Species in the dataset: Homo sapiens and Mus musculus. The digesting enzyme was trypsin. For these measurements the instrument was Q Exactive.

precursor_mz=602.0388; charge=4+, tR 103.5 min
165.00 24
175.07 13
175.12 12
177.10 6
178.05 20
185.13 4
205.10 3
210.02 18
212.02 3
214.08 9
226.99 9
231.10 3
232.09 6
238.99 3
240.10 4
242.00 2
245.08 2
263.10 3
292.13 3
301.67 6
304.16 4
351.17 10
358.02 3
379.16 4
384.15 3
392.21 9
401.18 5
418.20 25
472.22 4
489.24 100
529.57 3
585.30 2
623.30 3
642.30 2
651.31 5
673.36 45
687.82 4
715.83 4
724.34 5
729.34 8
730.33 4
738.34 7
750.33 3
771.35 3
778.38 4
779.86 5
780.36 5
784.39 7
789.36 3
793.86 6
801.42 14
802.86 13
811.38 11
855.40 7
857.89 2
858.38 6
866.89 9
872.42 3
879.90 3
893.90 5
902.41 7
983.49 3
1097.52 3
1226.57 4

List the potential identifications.
SSGFSGKGFKFDETEQALANER
Reliability: very strong

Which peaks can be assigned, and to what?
[(175.12, "y1"), (304.16, "y2"), (418.20, "y3"), (489.24, "y4"), (301.67, "y5(2+)"), (673.36, "y6"), (801.42, "y7"), (175.07, "b2"), (232.09, "b3"), (379.16, "b4"), (651.31, "b7"), (855.40, "b9"), (983.49, "b10"), (623.30, "b12(2+)"), (687.82, "b13(2+)"), (738.34, "b14(2+)"), (802.86, "b15(2+)"), (866.89, "b16(2+)"), (902.41, "b17(2+)"), (401.18, "y3-NH3"), (472.22, "y4-NH3"), (585.30, "y5-NH3"), (784.39, "y7-NH3"), (392.21, "y7-H2O(2+)"), (214.08, "b3-H2O"), (729.34, "b14-H2O(2+)"), (793.86, "b15-H2O(2+)"), (857.89, "b16-H2O(2+)"), (858.38, "b16-NH3(2+)"), (893.90, "b17-NH3(2+)"), (351.17, "a4"), (177.10, "int(GF-CO)"), (185.13, "int(AL)"), (205.10, "int(GF)"), (231.10, "int(ET)"), (245.08, "int(DE)"), (263.10, "int(FD)"), (292.13, "int(SGF)")]

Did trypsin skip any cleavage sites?
The peptide has 2, after K7 and K10.

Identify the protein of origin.
Probable ATP-dependent RNA helicase DDX46 (DDX46, Q7L014, Homo sapiens), residues 770 to 791 (shared; other genes: 1).

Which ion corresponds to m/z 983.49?
The signal at m/z 983.49 corresponds to b10, namely the first 10 residues (SSGFSGKGFK), charge 1+.

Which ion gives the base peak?
m/z 489.24 is due to y4, that is, the last 4 residues (ANER), charge 1+.